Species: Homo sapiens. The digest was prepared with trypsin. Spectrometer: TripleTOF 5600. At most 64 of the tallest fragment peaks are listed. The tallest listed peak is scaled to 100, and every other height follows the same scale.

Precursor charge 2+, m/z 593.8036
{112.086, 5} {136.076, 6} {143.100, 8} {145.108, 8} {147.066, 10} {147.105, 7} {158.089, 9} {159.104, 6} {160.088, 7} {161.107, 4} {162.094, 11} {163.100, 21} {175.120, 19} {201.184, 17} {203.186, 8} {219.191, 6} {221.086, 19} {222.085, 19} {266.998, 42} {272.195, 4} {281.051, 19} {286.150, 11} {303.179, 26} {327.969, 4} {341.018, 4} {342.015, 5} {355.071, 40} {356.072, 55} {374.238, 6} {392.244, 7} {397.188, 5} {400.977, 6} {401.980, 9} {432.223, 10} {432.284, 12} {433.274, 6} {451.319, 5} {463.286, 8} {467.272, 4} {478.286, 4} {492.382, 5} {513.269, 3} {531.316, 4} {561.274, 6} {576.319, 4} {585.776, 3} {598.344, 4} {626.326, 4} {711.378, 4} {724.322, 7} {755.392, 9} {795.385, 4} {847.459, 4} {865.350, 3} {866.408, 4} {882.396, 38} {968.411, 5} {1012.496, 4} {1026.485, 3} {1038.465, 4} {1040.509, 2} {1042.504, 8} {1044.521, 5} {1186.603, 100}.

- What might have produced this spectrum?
  1. (+304.21)-SAYEEQR: 95%

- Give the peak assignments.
  y1 175.120, y2 303.179, y3 432.223, y4 561.274, y5 724.322, b1 392.244, b2 463.286, b4 755.392, b6 1012.496, y2-NH3 286.150, precursor 1186.603, R-NH3 immonium 112.086, Y immonium 136.076

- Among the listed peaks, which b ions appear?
  b1, b2, b4 and b6.